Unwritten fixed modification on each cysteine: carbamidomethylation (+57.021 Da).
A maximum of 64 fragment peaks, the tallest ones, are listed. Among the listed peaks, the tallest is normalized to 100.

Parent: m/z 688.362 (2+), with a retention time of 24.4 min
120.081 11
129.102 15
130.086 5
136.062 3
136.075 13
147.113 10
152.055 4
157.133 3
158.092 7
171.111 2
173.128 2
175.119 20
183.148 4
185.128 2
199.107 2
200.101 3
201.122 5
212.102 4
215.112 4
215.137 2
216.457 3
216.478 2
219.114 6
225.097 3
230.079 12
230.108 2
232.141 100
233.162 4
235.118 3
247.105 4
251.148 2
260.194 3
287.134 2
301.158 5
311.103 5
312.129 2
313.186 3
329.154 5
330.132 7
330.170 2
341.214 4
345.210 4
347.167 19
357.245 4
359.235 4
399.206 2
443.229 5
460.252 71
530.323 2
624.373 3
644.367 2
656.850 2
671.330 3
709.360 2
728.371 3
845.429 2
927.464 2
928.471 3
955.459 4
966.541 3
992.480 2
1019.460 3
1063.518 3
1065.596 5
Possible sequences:
* YM(+15.99)VGGRPNQPLK: probable
Intensity explained: 16% | Bond coverage: 5 of 11 | Protein match: L-threonine dehydratase (ilvA, B4F1U4) | Residues: 423-434 | Species: Proteus mirabilis
Fragment matches: 129.102 -> y1-H2O, 130.086 -> y1-NH3, 136.075 -> immonium Y, 147.113 -> y1, 247.105 -> b2-CH4SO, 260.194 -> y2, 311.103 -> b2, 357.245 -> y3, 955.459 -> b9-CH4SO, 966.541 -> y9, 1019.460 -> b9, 1065.596 -> y10

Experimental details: Species in the dataset: Candida albicans and Proteus mirabilis HI4320. Sample details: strain: HI4320; medium: KBM cell culture medium; treatment: none (unconditioned medium); time: 5 h. Protease for the digest: trypsin. Acquisition instrument: Q Exactive HF.